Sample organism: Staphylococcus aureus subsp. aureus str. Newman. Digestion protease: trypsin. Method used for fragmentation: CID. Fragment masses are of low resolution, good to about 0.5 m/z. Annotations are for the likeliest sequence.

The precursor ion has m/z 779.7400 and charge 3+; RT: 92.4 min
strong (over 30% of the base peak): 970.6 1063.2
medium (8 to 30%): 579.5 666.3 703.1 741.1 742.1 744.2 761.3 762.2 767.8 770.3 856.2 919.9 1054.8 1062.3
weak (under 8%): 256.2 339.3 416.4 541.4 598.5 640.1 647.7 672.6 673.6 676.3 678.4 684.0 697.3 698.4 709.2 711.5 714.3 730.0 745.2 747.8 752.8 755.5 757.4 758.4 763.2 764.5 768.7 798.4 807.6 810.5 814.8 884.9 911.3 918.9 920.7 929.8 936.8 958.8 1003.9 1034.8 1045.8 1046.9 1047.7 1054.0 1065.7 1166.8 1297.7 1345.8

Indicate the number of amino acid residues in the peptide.
Peptide length = 21 residues.

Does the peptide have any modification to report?
Yes, report a heavy SILAC label on R12 and a heavy SILAC label on R21.

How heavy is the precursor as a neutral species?
2336.198 Da, obtained as 3 × (m/z − 1.00728).

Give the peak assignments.
y2 = 256.2; y5 = 598.5; y6 = 711.5; y7 = 810.5; y12^2 = 676.3; y13^2 = 741.1; y14^2 = 798.4; y15^2 = 856.2; y16^2 = 919.9; y17^2 = 970.6; y18^2 = 1034.8; y19^2 = 1063.2; b11^2 = 579.5; b14^2 = 764.5

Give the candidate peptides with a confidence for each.
LVGQTQDDEGNR[+10.0083]GFVLTLQAR[+10.0083]
Est. probability: 0.99